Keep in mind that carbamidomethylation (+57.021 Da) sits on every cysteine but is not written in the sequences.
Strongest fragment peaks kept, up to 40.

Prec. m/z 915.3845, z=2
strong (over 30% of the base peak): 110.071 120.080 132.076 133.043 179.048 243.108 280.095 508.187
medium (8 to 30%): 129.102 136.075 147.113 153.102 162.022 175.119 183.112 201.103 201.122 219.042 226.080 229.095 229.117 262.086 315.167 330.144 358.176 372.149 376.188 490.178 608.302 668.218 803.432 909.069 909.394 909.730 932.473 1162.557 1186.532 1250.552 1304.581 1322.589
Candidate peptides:
  EVFLSNLEETCPMTC, confident, 99%
Mods: only the fixed ones
Error: -7.5 ppm
Explained intensity: 58%
Backbone bonds with an ion: 8 of 14
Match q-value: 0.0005
Protein match: Protein polybromo-1 (PBRM1, Q86U86)
Residues: 1214-1228
Precursor neutral mass: 1828.754 Da
Termini: one end was not made by the enzyme
Identified fragments: 280.095 (y2); 179.048 (y1); 508.187 (y4); 120.080 (imm F); 133.043 (imm C(cam)); 201.122 (a2); 229.117 (b2); 668.218 (y5); 490.178 (y4-H2O); 376.188 (b3); 803.432 (b7); 1322.589 (b11); 932.473 (b8); 262.086 (y2-H2O); 1304.581 (b11-H2O); 1162.557 (b10); 358.176 (b3-H2O); 315.167 (internal LSN)

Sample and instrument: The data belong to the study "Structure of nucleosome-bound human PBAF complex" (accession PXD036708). Sample species: Homo sapiens. The peptides come from proteins digested with trypsin. Instrument used: Q Exactive. Fragmentation used: HCD.